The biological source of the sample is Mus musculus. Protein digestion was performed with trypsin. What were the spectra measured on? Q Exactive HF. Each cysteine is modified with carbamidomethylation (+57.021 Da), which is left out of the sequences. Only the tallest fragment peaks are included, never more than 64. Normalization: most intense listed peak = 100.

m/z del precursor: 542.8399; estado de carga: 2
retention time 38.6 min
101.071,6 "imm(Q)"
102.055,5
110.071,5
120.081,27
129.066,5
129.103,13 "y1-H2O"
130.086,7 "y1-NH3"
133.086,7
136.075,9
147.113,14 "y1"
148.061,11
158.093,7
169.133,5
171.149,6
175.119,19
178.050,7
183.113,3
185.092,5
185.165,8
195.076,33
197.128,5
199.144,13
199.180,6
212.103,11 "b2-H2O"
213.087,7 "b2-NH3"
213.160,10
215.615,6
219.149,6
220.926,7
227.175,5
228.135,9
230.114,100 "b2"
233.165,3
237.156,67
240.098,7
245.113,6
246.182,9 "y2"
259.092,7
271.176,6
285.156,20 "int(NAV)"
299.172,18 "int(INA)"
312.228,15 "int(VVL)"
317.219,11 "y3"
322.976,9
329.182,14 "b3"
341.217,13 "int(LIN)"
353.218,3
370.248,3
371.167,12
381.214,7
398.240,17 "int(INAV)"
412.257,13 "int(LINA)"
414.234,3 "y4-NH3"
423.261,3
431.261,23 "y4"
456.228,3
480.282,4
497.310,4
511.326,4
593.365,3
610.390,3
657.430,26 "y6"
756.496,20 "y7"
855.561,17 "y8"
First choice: TQVVLINAVK
Confidence: 99%
PTMs: none; Theoretical neutral mass: 1083.6652 Da; Mass error: +0.0 ppm; Bond coverage: 7 of 9; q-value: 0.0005; Protein's organism: Mus musculus; Precursor neutral mass: 1083.665 Da; Specificity: one end was not made by the enzyme